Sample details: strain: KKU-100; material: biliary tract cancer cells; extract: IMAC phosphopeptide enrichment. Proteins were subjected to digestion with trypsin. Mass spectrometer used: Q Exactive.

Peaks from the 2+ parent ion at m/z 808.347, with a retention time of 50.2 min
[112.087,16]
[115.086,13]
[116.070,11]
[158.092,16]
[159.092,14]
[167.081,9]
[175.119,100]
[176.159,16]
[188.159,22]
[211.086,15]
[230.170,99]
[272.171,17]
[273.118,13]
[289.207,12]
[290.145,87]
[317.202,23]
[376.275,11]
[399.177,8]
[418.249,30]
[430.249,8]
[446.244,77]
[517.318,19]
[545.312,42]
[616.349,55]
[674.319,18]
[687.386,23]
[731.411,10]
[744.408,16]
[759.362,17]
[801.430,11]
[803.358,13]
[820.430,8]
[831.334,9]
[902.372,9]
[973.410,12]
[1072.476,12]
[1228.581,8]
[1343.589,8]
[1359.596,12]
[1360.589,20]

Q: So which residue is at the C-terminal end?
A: R (arginine).

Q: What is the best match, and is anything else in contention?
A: (tmt)-SEVAAGGGS(ph)WDDR
Estimated confidence: probable, 90%
Competing matches: none in contention

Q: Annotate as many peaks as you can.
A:
y1	175.119
y2	290.145
b1	317.202
b2	446.244
b3	545.312
b4	616.349
b5	687.386
b6	744.408
b7	801.430
y1-NH3	158.092
y2-NH3	273.118
y8-H3PO4	831.334
y9-H3PO4	902.372
y10-H3PO4	973.410
y11-H3PO4	1072.476
b11-H3PO4	1228.581
a1	289.207
a2	418.249
a3	517.318
p-H3PO4²⁺	759.362
Imm-R-NH3	112.087
Imm-W	159.092
intact tag	230.170

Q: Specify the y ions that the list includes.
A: y1 and y2.

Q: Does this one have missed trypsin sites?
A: Missed sites: 0.